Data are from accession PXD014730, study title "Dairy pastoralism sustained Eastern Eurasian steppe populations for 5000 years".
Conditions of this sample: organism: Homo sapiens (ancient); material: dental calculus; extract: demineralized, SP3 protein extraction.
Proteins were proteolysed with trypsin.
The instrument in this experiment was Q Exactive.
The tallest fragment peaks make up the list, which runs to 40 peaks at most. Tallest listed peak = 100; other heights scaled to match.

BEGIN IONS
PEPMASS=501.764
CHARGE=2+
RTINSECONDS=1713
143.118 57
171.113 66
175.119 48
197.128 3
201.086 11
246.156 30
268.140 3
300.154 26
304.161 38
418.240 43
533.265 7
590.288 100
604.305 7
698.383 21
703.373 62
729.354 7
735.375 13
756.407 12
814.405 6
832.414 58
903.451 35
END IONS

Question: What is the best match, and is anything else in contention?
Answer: VAELGDTAAR [0.99]

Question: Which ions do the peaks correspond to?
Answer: y1+ (175.119); y2+ (246.156); y4+ (418.240); y5+ (533.265); y6+ (590.288); y7+ (703.373); y8+ (832.414); y9+ (903.451); b2+ (171.113); b3+ (300.154); y8-H2O+ (814.405); a2+ (143.118); int(AE) (201.086)